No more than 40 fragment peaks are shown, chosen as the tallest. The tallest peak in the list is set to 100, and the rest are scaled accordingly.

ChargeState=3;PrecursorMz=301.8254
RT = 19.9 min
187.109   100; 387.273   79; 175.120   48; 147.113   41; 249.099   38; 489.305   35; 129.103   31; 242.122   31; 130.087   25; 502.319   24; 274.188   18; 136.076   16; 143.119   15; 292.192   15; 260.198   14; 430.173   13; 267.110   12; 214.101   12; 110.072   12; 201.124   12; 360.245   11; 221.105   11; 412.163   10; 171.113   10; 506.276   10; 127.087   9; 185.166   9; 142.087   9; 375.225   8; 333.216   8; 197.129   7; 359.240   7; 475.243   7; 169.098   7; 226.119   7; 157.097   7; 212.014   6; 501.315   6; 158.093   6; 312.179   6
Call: EHYVDLK
How sure: favoured, 80%
Precursor neutral mass: 902.454 Da
Interpreted peaks: y1 = 147.113; y2 = 260.198; y3 = 375.225; b2 = 267.110; b3 = 430.173; y1-H2O = 129.103; y1-NH3 = 130.087; b2-H2O = 249.099; b3-H2O = 412.163; immonium H = 110.072; immonium Y = 136.076

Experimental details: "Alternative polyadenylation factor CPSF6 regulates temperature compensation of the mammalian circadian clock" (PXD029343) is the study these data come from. Source species: Homo sapiens. Sample conditions: strain: U-2 OS; material: cells. enzyme=trypsin. Setup: Q Exactive HF, HCD.